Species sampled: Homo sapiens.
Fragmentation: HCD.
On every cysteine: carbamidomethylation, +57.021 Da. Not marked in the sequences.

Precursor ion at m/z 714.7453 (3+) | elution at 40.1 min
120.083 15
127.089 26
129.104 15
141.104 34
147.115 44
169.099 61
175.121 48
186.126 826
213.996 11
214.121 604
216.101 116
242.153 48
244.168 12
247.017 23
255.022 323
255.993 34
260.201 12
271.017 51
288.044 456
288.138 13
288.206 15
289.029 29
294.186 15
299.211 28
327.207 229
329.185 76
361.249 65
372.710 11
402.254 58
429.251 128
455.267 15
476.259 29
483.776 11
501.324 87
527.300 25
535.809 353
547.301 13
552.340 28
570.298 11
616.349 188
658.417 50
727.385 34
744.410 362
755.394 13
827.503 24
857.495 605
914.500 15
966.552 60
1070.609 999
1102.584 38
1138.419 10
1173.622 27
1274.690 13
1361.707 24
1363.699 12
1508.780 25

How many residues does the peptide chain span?
It has 17 residues.

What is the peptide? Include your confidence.
QVLRQRYKNVLQDVNLR (good, 90%)

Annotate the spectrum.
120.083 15 none
127.089 26 none
129.104 15 none
141.104 34 none
147.115 44 none
169.099 61 none
175.121 48 y1
186.126 826 internal-NV-CO
213.996 11 none
214.121 604 internal-NV
216.101 116 none
242.153 48 internal-LQ
244.168 12 none
247.017 23 none
255.022 323 none
255.993 34 none
260.201 12 none
271.017 51 none
288.044 456 none
288.138 13 none
288.206 15 y2
289.029 29 none
294.186 15 none
299.211 28 none
327.207 229 internal-NVL
329.185 76 none
361.249 65 none
372.710 11 y6++
402.254 58 y3
429.251 128 y7++
455.267 15 internal-NVLQ
476.259 29 none
483.776 11 none
501.324 87 y4
527.300 25 y9-NH3++
535.809 353 y9++
547.301 13 none
552.340 28 none
570.298 11 none
616.349 188 y5
658.417 50 none
727.385 34 y6-NH3
744.410 362 y6
755.394 13 none
827.503 24 none
857.495 605 y7
914.500 15 none
966.552 60 none
1070.609 999 y9
1102.584 38 none
1138.419 10 none
1173.622 27 none
1274.690 13 none
1361.707 24 none
1363.699 12 none
1508.780 25 none

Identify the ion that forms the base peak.
m/z 1070.609 is y9: the last 9 residues (NVLQDVNLR), charge 1+.